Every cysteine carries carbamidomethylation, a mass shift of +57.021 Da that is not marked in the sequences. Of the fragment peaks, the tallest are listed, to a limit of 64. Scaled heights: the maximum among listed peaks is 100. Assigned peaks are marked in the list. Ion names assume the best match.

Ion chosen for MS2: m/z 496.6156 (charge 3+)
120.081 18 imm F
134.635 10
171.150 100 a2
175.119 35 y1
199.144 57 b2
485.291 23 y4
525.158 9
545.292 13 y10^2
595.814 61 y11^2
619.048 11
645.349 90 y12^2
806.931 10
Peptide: VVVTASFGIEPGRR
Chance of being right: 90%
Modifications: none; Formula: C66H110N20O19; Intensity explained: 91%; Observed mass: 1486.825 Da; Stretches of unproven order: A5-E10, P11-R13

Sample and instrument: Sample origin: Homo sapiens. Sample conditions: run type: fraction series; material: kidney cortex biopsy, pooled; fraction: gel slice 11. Digestion of the proteins employed trypsin. Instrument for these spectra: Q Exactive HF.